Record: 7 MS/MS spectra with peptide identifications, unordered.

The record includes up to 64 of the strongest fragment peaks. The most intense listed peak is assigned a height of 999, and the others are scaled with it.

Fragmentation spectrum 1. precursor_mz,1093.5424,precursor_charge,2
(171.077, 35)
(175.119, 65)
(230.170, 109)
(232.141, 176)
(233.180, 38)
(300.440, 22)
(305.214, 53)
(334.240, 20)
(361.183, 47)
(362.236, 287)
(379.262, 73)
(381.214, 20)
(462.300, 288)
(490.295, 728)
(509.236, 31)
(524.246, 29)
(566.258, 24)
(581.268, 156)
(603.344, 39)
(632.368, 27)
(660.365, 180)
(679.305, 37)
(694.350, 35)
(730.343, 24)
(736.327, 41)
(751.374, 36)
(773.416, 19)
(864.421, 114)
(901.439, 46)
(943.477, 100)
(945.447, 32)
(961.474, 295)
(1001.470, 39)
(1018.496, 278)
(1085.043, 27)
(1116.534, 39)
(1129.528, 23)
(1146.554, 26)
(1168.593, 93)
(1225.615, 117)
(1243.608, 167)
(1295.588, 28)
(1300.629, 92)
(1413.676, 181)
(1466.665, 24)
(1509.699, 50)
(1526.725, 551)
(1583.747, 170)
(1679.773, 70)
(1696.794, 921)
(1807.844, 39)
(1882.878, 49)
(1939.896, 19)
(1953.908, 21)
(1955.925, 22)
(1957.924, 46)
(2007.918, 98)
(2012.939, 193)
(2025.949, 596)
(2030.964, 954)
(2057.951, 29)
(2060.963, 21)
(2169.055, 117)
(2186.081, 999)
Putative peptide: [TMTpro]-GQP[Oxidation]GP[Oxidation]P[Oxidation]GPQGPP[Oxidation]GIGYEGR, probability 90%
Calculated mass: 2185.0725 Da
Explained intensity: 71%
Source protein: Collagen alpha-1(XVIII) chain (COL18A1, P39060)
Protein positions: 1380-1398
Matched peaks:
171.077: internal-P[Oxidation]G
175.119: y1
232.141: y2
305.214: cleaved tag
334.240: a1
361.183: y3
362.236: b1
381.214: internal-PP[Oxidation]GI
462.300: a2
490.295: b2
509.236: internal-P[Oxidation]P[Oxidation]GPQ
524.246: y4
566.258: internal-P[Oxidation]P[Oxidation]GPQG
581.268: y5
603.344: b3
632.368: a4
660.365: b4
694.350: y6
751.374: y7
773.416: b5
864.421: y8
943.477: b7
961.474: y9
1001.470: y10-NH3
1018.496: y10
1129.528: y11-NH3
1146.554: y11
1168.593: b9
1225.615: b10
1243.608: y12
1300.629: y13
1413.676: y14
1509.699: y15-NH3
1526.725: y15
1583.747: y16
1679.773: y17-NH3
1696.794: y17
2186.081: parent

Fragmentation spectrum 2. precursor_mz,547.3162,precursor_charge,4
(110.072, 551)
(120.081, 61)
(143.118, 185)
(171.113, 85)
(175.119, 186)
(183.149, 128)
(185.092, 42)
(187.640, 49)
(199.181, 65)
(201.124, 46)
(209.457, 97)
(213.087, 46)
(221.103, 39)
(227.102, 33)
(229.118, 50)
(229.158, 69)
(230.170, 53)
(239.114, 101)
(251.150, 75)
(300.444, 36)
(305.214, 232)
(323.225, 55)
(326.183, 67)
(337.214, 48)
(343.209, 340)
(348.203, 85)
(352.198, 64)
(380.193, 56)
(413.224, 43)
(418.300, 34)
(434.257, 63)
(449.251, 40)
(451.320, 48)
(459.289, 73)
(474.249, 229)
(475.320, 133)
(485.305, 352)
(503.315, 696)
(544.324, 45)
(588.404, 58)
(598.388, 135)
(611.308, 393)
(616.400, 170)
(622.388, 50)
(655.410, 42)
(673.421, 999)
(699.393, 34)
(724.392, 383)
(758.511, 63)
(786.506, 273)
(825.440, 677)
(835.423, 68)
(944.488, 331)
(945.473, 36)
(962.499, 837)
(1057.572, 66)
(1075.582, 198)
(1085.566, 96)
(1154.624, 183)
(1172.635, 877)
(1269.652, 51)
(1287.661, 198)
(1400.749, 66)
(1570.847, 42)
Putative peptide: [TMTpro]-PTLGLIDPLHTLHMPAR, probability 99%
Calculated mass: 2185.2366 Da
Explained intensity: 89%
Source protein: Hydroxyacid-oxoacid transhydrogenase, mitochondrial (ADHFE1, Q8IWW8)
Protein positions: 218-234
Matched peaks:
110.072: imm. H
143.118: internal-LG-CO
171.113: internal-LG
175.119: y1
185.092: internal-DP-CO
201.124: internal-ID-CO
213.087: internal-DP
221.103: internal-HT-H2O
229.118: internal-ID
239.114: internal-HT
251.150: internal-LH
305.214: cleaved tag
326.183: y3-NH3
343.209: y3
348.203: internal-PLH
352.198: internal-LHT
413.224: y7(2+)
449.251: internal-PLHT
474.249: y4
475.320: a2
485.305: b2-H2O
503.315: b2
588.404: a3
598.388: b3-H2O
611.308: y5
616.400: b3
655.410: b4-H2O
673.421: b4
699.393: internal-PLHTLH
724.392: y6
758.511: a5
786.506: b5
825.440: y7
944.488: y8-H2O
945.473: y8-NH3
962.499: y8
1057.572: y9-H2O
1075.582: y9
1154.624: y10-H2O
1172.635: y10
1269.652: y11-H2O
1287.661: y11
1400.749: y12
1570.847: y14

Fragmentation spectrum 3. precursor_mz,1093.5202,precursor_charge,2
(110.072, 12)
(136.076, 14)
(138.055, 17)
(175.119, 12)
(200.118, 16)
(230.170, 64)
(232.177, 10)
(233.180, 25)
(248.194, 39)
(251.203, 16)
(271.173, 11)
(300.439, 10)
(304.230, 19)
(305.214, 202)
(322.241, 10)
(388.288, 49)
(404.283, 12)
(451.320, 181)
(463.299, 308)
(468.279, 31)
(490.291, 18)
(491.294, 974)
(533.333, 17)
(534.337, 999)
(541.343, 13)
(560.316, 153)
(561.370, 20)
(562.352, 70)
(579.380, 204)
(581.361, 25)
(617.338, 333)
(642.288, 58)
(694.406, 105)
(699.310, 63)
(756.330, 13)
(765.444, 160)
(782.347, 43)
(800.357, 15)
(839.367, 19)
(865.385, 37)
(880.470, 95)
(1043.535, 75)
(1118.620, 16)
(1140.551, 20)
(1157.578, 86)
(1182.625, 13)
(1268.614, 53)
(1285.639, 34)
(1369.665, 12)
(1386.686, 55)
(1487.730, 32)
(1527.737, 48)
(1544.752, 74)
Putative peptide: [TMTpro]-WC[Trioxidation]GTTQNYDADQK[TMTpro], probability 90%
Calculated mass: 2185.0243 Da
Explained intensity: 60%
Source protein: Fibronectin (FN1, P02751)
Protein positions: 445-457
Matched peaks:
136.076: imm. Y
305.214: cleaved tag
451.320: y1
463.299: a1
491.294: b1
561.370: y2-H2O
562.352: y2-NH3
579.380: y2
642.288: b2
694.406: y3
699.310: b3
765.444: y4
782.347: b4-H2O
800.357: b4
839.367: y12-H2O(2+)
880.470: y5
1043.535: y6
1140.551: y7-NH3
1157.578: y7
1268.614: y8-NH3
1285.639: y8
1369.665: y9-NH3
1386.686: y9
1487.730: y10
1527.737: y11-NH3
1544.752: y11

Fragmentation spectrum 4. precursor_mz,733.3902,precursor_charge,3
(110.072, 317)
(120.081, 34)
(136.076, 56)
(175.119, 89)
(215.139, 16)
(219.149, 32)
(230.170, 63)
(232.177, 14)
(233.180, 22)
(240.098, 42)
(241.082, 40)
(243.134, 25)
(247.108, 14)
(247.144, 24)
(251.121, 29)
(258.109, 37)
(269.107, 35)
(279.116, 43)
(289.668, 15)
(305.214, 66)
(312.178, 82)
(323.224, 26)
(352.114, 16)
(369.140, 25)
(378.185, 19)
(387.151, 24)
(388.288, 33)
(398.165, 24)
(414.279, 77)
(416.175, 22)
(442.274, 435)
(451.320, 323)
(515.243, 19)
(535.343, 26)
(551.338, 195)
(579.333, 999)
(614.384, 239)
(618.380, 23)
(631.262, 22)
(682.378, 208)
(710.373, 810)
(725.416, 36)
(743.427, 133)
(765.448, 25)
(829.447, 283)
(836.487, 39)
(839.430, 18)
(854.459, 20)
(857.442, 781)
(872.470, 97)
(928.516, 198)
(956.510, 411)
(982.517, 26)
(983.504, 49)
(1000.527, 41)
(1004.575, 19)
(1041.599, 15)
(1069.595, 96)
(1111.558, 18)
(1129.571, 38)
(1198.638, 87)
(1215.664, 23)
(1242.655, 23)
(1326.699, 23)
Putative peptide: [TMTpro]-HHMFVLEQEEYK[TMTpro], probability 99%
Calculated mass: 2197.1487 Da
Explained intensity: 91%
Matched peaks:
110.072: imm. H
120.081: imm. F
136.076: imm. Y
215.139: internal-LE-CO
219.149: internal-FV-CO
240.098: internal-EQ-H2O
243.134: internal-LE
247.144: internal-FV
251.121: internal-MF-CO
258.109: internal-EQ
269.107: internal-HM
279.116: internal-MF
305.214: cleaved tag
369.140: internal-EQE-H2O
378.185: internal-MFV
387.151: internal-EQE
414.279: a1
416.175: internal-HMF
442.274: b1
451.320: y1
515.243: internal-HMFV
551.338: a2
579.333: b2
614.384: y2
682.378: a3
710.373: b3
725.416: y3-H2O
743.427: y3
829.447: a4
839.430: b4-H2O
854.459: y4-H2O
857.442: b4
872.470: y4
928.516: a5
956.510: b5
982.517: y5-H2O
983.504: y5-NH3
1000.527: y5
1041.599: a6
1069.595: b6
1111.558: y6-H2O
1129.571: y6
1198.638: b7
1242.655: y7
1326.699: b8

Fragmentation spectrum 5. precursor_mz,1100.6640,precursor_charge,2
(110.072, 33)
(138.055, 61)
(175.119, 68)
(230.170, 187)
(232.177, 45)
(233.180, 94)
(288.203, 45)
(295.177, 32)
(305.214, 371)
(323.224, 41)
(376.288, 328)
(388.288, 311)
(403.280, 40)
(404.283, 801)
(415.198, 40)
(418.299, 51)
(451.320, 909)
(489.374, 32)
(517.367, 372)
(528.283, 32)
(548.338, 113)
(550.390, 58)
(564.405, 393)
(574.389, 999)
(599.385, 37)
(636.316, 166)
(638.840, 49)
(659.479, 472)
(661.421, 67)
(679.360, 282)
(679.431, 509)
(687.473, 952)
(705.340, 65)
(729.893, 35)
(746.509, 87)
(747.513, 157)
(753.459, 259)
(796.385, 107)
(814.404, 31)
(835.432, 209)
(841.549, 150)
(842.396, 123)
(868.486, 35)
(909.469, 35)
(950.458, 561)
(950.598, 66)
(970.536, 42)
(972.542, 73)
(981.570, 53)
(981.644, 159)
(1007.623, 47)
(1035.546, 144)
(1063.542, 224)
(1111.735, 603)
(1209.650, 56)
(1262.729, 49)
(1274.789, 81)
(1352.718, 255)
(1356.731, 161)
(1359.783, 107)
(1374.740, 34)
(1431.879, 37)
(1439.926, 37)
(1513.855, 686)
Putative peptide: [TMTpro]-VIGLPGPC[Trioxidation]K[TMTpro]DIK[TMTpro], probability 90%
Calculated mass: 2199.3119 Da
Explained intensity: 69%
Source protein: Titin (TTN, Q8WZ42)
Protein positions: 15403-15414
Matched peaks:
305.214: cleaved tag
376.288: a1
404.283: b1
451.320: y1
489.374: a2
517.367: b2
548.338: internal-K[TMTpro]D
564.405: y2
574.389: b3
659.479: a4
661.421: y3-H2O
679.431: y3
687.473: b4
796.385: internal-PC[Trioxidation]K[TMTpro]D
835.432: internal-PGPC[Trioxidation]K[TMTpro]
841.549: b6
909.469: internal-PC[Trioxidation]K[TMTpro]DI
950.458: internal-PGPC[Trioxidation]K[TMTpro]D
1111.735: y4
1262.729: y5
1359.783: y6
1513.855: y8

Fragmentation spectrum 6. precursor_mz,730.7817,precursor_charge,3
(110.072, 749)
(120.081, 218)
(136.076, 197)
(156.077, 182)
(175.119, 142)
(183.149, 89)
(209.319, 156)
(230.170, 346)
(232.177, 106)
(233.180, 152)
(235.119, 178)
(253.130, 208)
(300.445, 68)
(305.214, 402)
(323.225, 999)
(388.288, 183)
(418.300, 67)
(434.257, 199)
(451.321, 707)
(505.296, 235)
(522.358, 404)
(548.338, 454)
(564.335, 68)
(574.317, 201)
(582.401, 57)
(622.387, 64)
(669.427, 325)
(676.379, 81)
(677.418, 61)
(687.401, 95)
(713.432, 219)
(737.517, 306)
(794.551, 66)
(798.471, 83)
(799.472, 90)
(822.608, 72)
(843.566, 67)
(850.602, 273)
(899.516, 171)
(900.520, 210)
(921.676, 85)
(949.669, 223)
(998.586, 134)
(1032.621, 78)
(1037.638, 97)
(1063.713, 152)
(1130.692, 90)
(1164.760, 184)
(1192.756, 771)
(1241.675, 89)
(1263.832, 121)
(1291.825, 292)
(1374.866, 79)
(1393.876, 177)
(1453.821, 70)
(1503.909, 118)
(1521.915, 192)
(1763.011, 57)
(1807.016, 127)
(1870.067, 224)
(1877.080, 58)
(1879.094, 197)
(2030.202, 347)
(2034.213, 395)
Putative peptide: [TMTpro]-K[TMTpro]LVNEVTEFAK[TMTpro], probability 99%
Calculated mass: 2189.3241 Da
Explained intensity: 41%
Source protein: Albumin (ALB, P02768)
Protein positions: 65-75
Matched peaks:
120.081: imm. F
305.214: cleaved tag
451.321: y1
522.358: y2
669.427: y3
737.517: b1
798.471: y4
822.608: a2
850.602: b2
899.516: y5
921.676: a3
949.669: b3
998.586: y6
1063.713: b4
1164.760: a5
1192.756: b5
1241.675: y8
1263.832: a6
1291.825: b6
1374.866: b7-H2O
1453.821: y10
1503.909: b8-H2O
1521.915: b8

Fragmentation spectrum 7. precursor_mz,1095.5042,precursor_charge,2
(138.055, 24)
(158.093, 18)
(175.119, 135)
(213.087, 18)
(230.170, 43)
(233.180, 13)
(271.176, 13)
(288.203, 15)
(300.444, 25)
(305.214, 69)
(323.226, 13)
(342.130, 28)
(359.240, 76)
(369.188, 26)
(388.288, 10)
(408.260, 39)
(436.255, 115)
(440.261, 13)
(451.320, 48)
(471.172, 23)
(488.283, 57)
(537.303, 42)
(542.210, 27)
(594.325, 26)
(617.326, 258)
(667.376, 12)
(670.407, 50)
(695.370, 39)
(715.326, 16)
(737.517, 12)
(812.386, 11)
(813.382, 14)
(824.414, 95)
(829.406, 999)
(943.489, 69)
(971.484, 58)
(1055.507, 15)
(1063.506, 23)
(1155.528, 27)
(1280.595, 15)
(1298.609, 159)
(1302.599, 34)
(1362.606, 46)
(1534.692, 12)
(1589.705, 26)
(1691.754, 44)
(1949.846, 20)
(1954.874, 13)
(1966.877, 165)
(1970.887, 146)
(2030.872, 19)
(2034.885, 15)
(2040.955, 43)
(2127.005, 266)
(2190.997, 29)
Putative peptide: [TMTpro]-MTGTEFM[Oxidation]QDPDEEALR, probability 99%
Calculated mass: 2188.9941 Da
Explained intensity: 65%
Source protein: LIM domain-binding protein 3 (LDB3, O75112)
Protein positions: 281-296
Matched peaks:
158.093: y1-NH3
175.119: y1
213.087: internal-DP
271.176: y2-NH3
288.203: y2
305.214: cleaved tag
342.130: internal-PDE
359.240: y3
408.260: a1
436.255: b1
471.172: internal-PDEE
488.283: y4
537.303: b2
542.210: internal-PDEEA
594.325: b3
617.326: y5
667.376: a4
695.370: b4
715.326: y6-NH3
812.386: y7-NH3
824.414: b5
829.406: y7
943.489: a6
971.484: b6
1063.506: parent-CH4SO(2+)
1155.528: y10-CH4SO
1302.599: y11-CH4SO
1589.705: y14-CH4SO

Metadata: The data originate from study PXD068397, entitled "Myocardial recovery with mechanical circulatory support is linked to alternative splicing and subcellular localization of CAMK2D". The sample analysed here came from Homo sapiens. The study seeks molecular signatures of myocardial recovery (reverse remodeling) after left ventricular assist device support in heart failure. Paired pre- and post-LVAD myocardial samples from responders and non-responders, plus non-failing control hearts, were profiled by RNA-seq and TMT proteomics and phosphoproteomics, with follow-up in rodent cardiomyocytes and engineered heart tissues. Enzyme: trypsin. Source instrument: Q Exactive HF-X. Fragment m/z values are singly charged equivalents where a charge could be assigned, and as recorded otherwise.